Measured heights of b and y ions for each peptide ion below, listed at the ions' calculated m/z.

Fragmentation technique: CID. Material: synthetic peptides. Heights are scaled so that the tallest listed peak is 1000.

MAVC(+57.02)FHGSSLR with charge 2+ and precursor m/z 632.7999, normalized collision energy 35
203.0849:80 (b2)
260.1479:30 (y5²⁺)
288.2030:20 (y2)
302.1533:100 (b3)
328.6774:50 (y6²⁺)
375.2350:60 (y3)
402.1700:30 (b7²⁺)
462.1839:160 (b4)
482.2269:490 (y8²⁺)
489.2020:30 (b9²⁺)
519.2885:680 (y5)
531.7611:1000 (y9²⁺)
545.7441:10 (b10²⁺)
567.2797:340 (y10²⁺)
609.2524:80 (b5)
656.3475:670 (y6)
746.3113:330 (b6)
803.4158:620 (y7)
890.3647:60 (b8)
963.4465:580 (y8)
977.3968:20 (b9)
1062.5149:140 (y9)
1090.4808:50 (b10)
1133.5520:30 (y10)

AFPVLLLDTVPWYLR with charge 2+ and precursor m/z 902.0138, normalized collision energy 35
415.2340:10 (b4)
451.2664:20 (y3)
528.3181:40 (b5)
637.3456:20 (y4)
641.4021:140 (b6)
734.3984:1000 (y5)
754.4861:200 (b7)
792.9611:200 (y13²⁺)
833.4669:230 (y6)
869.5131:70 (b8)
934.5145:100 (y7)
970.5608:130 (b9)
1049.5415:260 (y8)
1069.6292:220 (b10)
1162.6255:150 (y9)
1275.7096:70 (y10)
1352.7612:10 (b12)
1388.7937:30 (y11)
1515.8246:20 (b13)

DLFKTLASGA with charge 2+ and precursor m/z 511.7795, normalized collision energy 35
147.0764:20 (y2)
229.1183:300 (b2)
234.1084:150 (y3)
305.1456:190 (y4)
324.1898:10 (y7²⁺)
376.1867:180 (b3)
395.2289:20 (b7²⁺)
397.7240:70 (y8²⁺)
418.2296:70 (y5)
438.7449:90 (b8²⁺)
454.2660:70 (y9²⁺)
467.2556:130 (b9²⁺)
504.2816:30 (b4)
519.2773:40 (y6)
605.3293:60 (b5)
647.3723:350 (y7)
718.4134:350 (b6)
789.4505:360 (b7)
794.4407:1000 (y8)
876.4825:210 (b8)
933.5040:50 (b9)

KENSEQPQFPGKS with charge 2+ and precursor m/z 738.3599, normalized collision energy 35
234.1448:20 (y2)
258.1448:20 (b2)
291.1663:20 (y3)
388.2191:440 (y4)
459.2198:20 (b4)
535.2875:210 (y5)
552.7697:30 (y10²⁺)
588.2624:100 (b5)
663.3461:30 (y6)
674.3124:10 (y12²⁺)
685.8386:130 (b12²⁺)
716.3210:360 (b6)
760.3988:500 (y7)
813.3737:30 (b7)
888.4574:60 (y8)
941.4323:180 (b8)
1017.5000:30 (y9)
1088.5007:1000 (b9)
1104.5320:50 (y10)
1185.5535:30 (b10)
1218.5750:100 (y11)
1242.5750:60 (b11)
1347.6176:100 (y12)

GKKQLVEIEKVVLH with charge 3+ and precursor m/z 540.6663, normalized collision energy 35
156.0768:193 (y1)
186.1237:105 (b2)
221.6423:35 (b4²⁺)
269.1608:158 (y2)
298.2000:193 (y5²⁺)
314.2187:123 (b3)
327.7185:88 (b6²⁺)
362.7213:18 (y6²⁺)
368.2292:105 (y3)
392.2398:53 (b7²⁺)
419.2633:193 (y7²⁺)
442.2773:123 (b4)
448.7818:474 (b8²⁺)
467.2976:211 (y4)
483.7846:228 (y8²⁺)
513.3031:298 (b9²⁺)
533.3188:70 (y9²⁺)
555.3613:70 (b5)
577.3506:123 (b10²⁺)
589.8608:88 (y10²⁺)
595.3926:175 (y5)
626.8848:88 (b11²⁺)
653.8901:491 (y11²⁺)
654.4297:368 (b6)
676.4190:246 (b12²⁺)
717.9376:1000 (y12²⁺)
724.4352:333 (y6)
732.9611:597 (b13²⁺)
781.9850:246 (y13²⁺)
783.4723:193 (b7)
837.5193:175 (y7)
896.5564:158 (b8)
966.5618:88 (y8)
1025.5990:70 (b9)
1065.6302:18 (y9)

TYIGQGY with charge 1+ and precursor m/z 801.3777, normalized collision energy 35
265.1183:70 (b2)
367.1612:150 (y3)
378.2024:110 (b3)
424.1827:260 (y4)
435.2238:60 (b4)
537.2667:1000 (y5)
563.2824:560 (b5)
620.3038:280 (b6)

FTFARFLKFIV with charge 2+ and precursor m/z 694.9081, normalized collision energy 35
231.1703:30 (y2)
249.1234:30 (b2)
378.2387:50 (y3)
467.2289:10 (b4)
497.3158:30 (y8²⁺)
506.3337:240 (y4)
570.8500:480 (y9²⁺)
579.8266:960 (b9²⁺)
619.4178:40 (y5)
621.3739:50 (y10²⁺)
623.3300:110 (b5)
636.3686:1000 (b10²⁺)
766.4861:20 (y6)
770.3984:50 (b6)
883.4825:640 (b7)
922.5873:20 (y7)
993.6244:30 (y8)
1011.5775:560 (b8)
1140.6929:70 (y9)
1158.6459:90 (b9)

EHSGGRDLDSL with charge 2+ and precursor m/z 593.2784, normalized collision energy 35
219.1339:158 (y2)
267.1088:395 (b2)
334.1609:53 (y3)
354.1408:79 (b3)
426.7016:53 (b8²⁺)
447.2449:53 (y4)
484.2150:290 (b9²⁺)
527.7311:579 (b10²⁺)
528.7571:237 (y10²⁺)
562.2719:105 (y5)
624.2849:26 (b6)
739.3118:79 (b7)
775.3945:53 (y7)
832.4159:342 (y8)
852.3959:53 (b8)
919.4479:1000 (y9)
967.4228:53 (b9)